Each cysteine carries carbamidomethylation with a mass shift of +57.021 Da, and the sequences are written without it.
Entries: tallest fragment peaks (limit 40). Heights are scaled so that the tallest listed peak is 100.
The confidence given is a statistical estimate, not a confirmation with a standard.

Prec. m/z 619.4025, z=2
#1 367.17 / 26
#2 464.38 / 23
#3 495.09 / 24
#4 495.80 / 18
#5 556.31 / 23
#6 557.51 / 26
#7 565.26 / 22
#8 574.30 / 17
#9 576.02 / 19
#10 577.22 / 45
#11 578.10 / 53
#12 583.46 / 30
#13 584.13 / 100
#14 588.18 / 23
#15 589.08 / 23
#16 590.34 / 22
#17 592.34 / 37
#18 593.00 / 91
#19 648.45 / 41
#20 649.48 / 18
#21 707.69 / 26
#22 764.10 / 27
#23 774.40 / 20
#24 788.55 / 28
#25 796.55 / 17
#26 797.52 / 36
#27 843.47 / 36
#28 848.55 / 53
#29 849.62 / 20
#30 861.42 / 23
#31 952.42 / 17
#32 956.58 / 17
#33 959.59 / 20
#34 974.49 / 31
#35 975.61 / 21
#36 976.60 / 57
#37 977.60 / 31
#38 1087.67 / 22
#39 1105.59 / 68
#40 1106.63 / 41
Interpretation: K(+4)EQSLALSILK(+4)
Est. probability: 99%
PTMs: a SILAC label on K1 and a SILAC label on K11; Calculated mass: 1236.7893 Da; Share of listed intensity explained: 47%; Bonds covered: 9 of 10; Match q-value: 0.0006; Protein: Serine-protein kinase ATM (ATM, Q13315); Protein positions: 2303-2313; Neutral mass: 1236.790 Da
Matched peaks:
#1 367.17 / 26 unassigned
#2 464.38 / 23 y4
#3 495.09 / 24 unassigned
#4 495.80 / 18 unassigned
#5 556.31 / 23 unassigned
#6 557.51 / 26 unassigned
#7 565.26 / 22 unassigned
#8 574.30 / 17 unassigned
#9 576.02 / 19 unassigned
#10 577.22 / 45 y5
#11 578.10 / 53 unassigned
#12 583.46 / 30 unassigned
#13 584.13 / 100 unassigned
#14 588.18 / 23 unassigned
#15 589.08 / 23 unassigned
#16 590.34 / 22 b5
#17 592.34 / 37 unassigned
#18 593.00 / 91 unassigned
#19 648.45 / 41 y6
#20 649.48 / 18 y6 isotope
#21 707.69 / 26 unassigned
#22 764.10 / 27 unassigned
#23 774.40 / 20 b7
#24 788.55 / 28 unassigned
#25 796.55 / 17 unassigned
#26 797.52 / 36 unassigned
#27 843.47 / 36 b8-H2O
#28 848.55 / 53 y8
#29 849.62 / 20 y8 isotope
#30 861.42 / 23 b8
#31 952.42 / 17 unassigned
#32 956.58 / 17 b9-H2O
#33 959.59 / 20 y9-NH3
#34 974.49 / 31 b9
#35 975.61 / 21 b9 isotope
#36 976.60 / 57 y9
#37 977.60 / 31 y9 isotope
#38 1087.67 / 22 b10
#39 1105.59 / 68 y10
#40 1106.63 / 41 y10 isotope

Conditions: The sample is from Homo sapiens. Conditions of this sample: strain: RPE-1; material: cell lysate; extract: GFP nanotrap immunoprecipitation; silac channels: GFP (light), GFP-SNX3 (medium), GFP-SNX12 (heavy). Proteolysis: trypsin. Run on LTQ Orbitrap Velos, fragmented with CID. Fragment tolerance: 0.5 m/z.